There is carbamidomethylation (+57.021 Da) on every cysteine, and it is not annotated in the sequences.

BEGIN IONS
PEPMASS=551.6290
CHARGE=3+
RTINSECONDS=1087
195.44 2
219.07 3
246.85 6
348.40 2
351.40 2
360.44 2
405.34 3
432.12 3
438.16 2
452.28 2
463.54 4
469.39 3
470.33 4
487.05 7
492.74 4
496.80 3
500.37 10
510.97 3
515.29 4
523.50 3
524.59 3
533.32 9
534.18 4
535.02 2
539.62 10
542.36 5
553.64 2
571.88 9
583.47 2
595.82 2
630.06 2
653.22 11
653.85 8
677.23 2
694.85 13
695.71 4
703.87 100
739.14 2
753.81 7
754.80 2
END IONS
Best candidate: FVTYIDKDGNPGKAK (99%)
Modifications: none | Precursor error: +5.0 ppm | Matched intensity: 59% | Cleavages seen: 6 of 14 | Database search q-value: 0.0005 | From protein: 6-phospho-beta-glucosidase (C8U37_11658, A0A2T5IFV2) | Location: 45-59 | Protein's organism: Trichococcus patagoniensis | Precursor neutral mass: 1651.865 Da | Residues the ladder does not order: F1-V2, K7-N10, P11-K15
Identified fragments: 246.85 b2; 500.37 y5; 510.97 b4; 515.29 y10++; 571.88 y11++; 653.22 y12++; 694.85 y13-H2O++; 703.87 y13++; 739.14 b6

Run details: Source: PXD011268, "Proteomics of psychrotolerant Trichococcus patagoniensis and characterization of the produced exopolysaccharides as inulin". Organism(s): Trichococcus patagoniensis. Recorded for this sample: strain: DSM 18806T; material: cells; treatment: growth at 30 °C; extract: French press lysate, in-gel tryptic digest; fraction: gel slice b. Protease for the digest: trypsin. MS/MS on LTQ Orbitrap, fragmentation by CID. Expect fragment mass errors of up to 0.5 m/z.